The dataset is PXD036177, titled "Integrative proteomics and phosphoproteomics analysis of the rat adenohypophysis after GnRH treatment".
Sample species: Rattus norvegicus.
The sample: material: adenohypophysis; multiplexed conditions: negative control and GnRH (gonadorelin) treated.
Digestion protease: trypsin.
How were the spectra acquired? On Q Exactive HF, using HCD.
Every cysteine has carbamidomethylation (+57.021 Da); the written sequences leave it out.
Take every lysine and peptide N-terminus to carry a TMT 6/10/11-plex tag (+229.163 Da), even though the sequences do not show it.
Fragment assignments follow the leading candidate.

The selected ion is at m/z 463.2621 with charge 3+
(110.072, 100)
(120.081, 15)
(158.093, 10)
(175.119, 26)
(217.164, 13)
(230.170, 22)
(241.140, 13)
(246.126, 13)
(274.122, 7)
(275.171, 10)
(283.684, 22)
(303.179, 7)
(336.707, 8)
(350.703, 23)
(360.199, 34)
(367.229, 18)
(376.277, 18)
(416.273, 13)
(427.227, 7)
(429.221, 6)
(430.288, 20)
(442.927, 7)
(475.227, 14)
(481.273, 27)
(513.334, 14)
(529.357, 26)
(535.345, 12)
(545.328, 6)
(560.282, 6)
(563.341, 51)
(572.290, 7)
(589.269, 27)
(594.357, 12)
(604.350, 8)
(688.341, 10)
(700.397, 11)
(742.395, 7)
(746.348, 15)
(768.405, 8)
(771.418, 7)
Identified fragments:
175.119	y1
303.179	y2
560.282	y4
746.348	y6
430.288	b2
529.357	b3
158.093	y1-NH3
230.170	tag ion
Suggested sequence: TVVIGEQEQR
Conf.: 0.99
Formula: C56[13C]4H103N16[15N]O20; Calculated mass: 1386.7670 Da; Mass error: -1.8 ppm; Share of listed intensity explained: 19%; Bond coverage: 6 of 9; Order taken from the database: T1-V2, G5-E6, Q7-E8